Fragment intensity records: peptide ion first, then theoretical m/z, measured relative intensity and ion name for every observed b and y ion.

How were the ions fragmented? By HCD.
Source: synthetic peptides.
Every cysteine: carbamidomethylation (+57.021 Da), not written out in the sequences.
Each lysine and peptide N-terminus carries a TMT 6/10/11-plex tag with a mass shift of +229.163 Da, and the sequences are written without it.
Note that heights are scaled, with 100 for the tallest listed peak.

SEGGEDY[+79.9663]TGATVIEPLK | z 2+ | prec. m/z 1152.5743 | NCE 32
[317.202:8] (b1);[376.276:40] (y1)
[446.245:18] (b2);[489.360:2] (y2)
[503.266:8] (b3);[560.288:5] (b4)
[586.413:100] (y3);[689.330:10] (b5)
[715.455:34] (y4);[804.357:31] (b6)
[828.539:17] (y5);[927.608:8] (y6)
[1028.655:7] (y7);[1047.387:7] (b7)
[1099.692:4] (y8);[1148.435:6] (b8)
[1156.714:7] (y9);[1205.456:4] (b9)
[1257.762:3] (y10);[1276.493:7] (b10)
[1377.541:2] (b11);[1476.609:4] (b12)
[1500.791:7] (y11);[1589.693:11] (b13)
[1615.818:2] (y12);[1718.736:18] (b14)
[1928.873:2] (b16)

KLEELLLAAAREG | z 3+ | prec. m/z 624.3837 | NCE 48
[205.082:2] (y2);[294.218:30] (b1++)
[350.760:22] (b2++);[361.183:7] (y3)
[415.281:55] (b3++);[432.220:10] (y4)
[457.277:3] (y9++);[479.802:100] (b4++)
[503.257:16] (y5);[536.344:81] (b5++)
[574.294:26] (y6);[587.428:16] (b1)
[592.886:52] (b6++);[649.428:14] (b7++)
[684.947:5] (b8++);[687.378:26] (y7)
[700.512:4] (b2);[800.462:17] (y8)
[829.555:4] (b3);[913.547:15] (y9)
[958.597:14] (b4);[1042.589:9] (y10)
[1071.681:6] (b5);[1171.632:4] (y11)
[1284.716:6] (y12)

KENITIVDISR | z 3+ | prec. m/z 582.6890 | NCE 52
[175.119:100] (y1);[262.151:22] (y2)
[294.218:11] (b1++);[358.739:40] (b2++)
[375.235:79] (y3);[415.760:90] (b3++)
[472.302:15] (b4++);[490.262:10] (y4)
[522.826:18] (b5++);[587.428:6] (b1)
[589.330:9] (y5);[702.414:6] (y6)
[716.471:4] (b2);[786.474:5] (b10++)
[803.462:6] (y7);[830.514:11] (b3)

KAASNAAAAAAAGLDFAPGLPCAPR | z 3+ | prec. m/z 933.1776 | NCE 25
[175.119:1] (y1);[272.172:7] (y2)
[343.209:3] (y3);[434.229:5] (y8++)
[469.747:1] (y9++);[501.311:2] (b6++)
[536.829:11] (b7++);[572.348:20] (b8++)
[600.292:49] (y5);[607.867:33] (b9++)
[643.385:52] (b10++);[678.904:68] (b11++)
[713.376:2] (y6);[714.422:58] (b12++)
[742.933:47] (b13++);[770.398:3] (y7)
[799.475:22] (b14++);[856.988:57] (b15++)
[867.451:100] (y8);[930.523:35] (b16++)
[934.478:89] (y20++);[938.488:26] (y9)
[966.041:80] (b17++);[1043.078:4] (b19++)
[1072.651:4] (b7);[1085.556:21] (y10)
[1099.620:24] (b20++);[1143.689:4] (b8)
[1200.583:27] (y11);[1214.726:4] (b9)
[1228.162:2] (b22++);[1263.681:3] (b23++)
[1285.763:5] (b10);[1313.667:8] (y12)
[1356.800:5] (b11);[1370.688:25] (y13)
[1427.837:3] (b12);[1441.726:10] (y14)
[1512.763:5] (y15);[1583.800:2] (y16)

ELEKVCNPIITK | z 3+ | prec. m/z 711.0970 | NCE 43
[359.213:54] (b1);[376.276:64] (y1)
[472.297:25] (b2);[477.323:81] (y2)
[479.802:35] (b4++);[529.337:21] (b5++)
[587.347:3] (y8++);[590.407:71] (y3)
[601.339:37] (b3);[609.352:31] (b6++)
[666.373:100] (b7++);[703.492:9] (y4)
[714.900:20] (b8++);[765.976:2] (y9++)
[771.442:11] (b9++);[800.544:41] (y5)
[914.587:7] (y6);[958.597:9] (b4)
[1057.666:5] (b5);[1074.618:8] (y7)
[1217.696:3] (b6);[1331.739:5] (b7)

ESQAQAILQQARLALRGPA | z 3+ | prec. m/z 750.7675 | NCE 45
[187.108:46] (y2);[244.129:22] (y3)
[359.213:50] (b1);[400.230:15] (y4)
[427.272:3] (y8++);[446.245:33] (b2)
[462.791:4] (y9++);[513.314:17] (y5)
[574.303:100] (b3);[584.352:21] (y6)
[590.849:2] (y11++);[645.341:78] (b4)
[647.391:6] (y12++);[697.436:25] (y7)
[703.933:4] (y13++);[739.452:7] (y14++)
[773.399:90] (b5);[777.433:9] (b12++)
[803.481:5] (y15++);[833.976:3] (b13++)
[839.000:7] (y16++);[844.436:93] (b6)
[869.494:5] (b14++);[926.036:6] (b15++)
[946.545:10] (y18++);[957.520:23] (b7)
[1070.604:6] (b8);[1293.775:3] (y12)

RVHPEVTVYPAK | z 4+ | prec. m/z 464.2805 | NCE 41
[272.686:24] (y3++);[311.703:10] (b3++)
[360.229:8] (b4++);[376.276:61] (y1)
[383.231:1] (b8+++);[386.271:4] (b1)
[424.751:100] (b5++);[447.313:65] (y2)
[474.285:38] (b6++);[485.340:2] (b2)
[503.810:4] (y7++);[524.809:40] (b7++)
[544.366:63] (y3);[574.343:7] (b8++)
[622.399:16] (b3);[707.429:2] (y4)
[848.494:6] (b5);[947.562:2] (b6)
[1048.610:2] (b7)

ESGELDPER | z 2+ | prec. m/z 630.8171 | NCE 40
[175.119:60] (y1);[304.162:2] (y2)
[359.213:14] (b1);[401.214:100] (y3)
[446.245:5] (b2);[503.266:4] (b3)
[629.325:2] (y5);[632.309:20] (b4)
[745.393:7] (b5);[815.389:1] (y7)
[860.420:37] (b6);[902.421:3] (y8)

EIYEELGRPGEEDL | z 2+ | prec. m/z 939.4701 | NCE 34
[132.102:2] (y1);[247.129:3] (y2)
[359.213:82] (b1);[472.297:43] (b2)
[610.330:44] (b8++);[635.360:21] (b3)
[658.856:2] (b9++);[659.288:44] (y6)
[751.888:22] (b11++);[764.403:30] (b4)
[815.389:3] (y7);[816.409:20] (b12++)
[872.411:16] (y8);[873.923:100] (b13++)
[893.445:41] (b5);[985.495:20] (y9)
[1006.529:16] (b6);[1063.551:8] (b7)
[1114.537:14] (y10);[1219.652:9] (b8)
[1243.580:13] (y11);[1406.643:21] (y12)
[1519.728:12] (y13)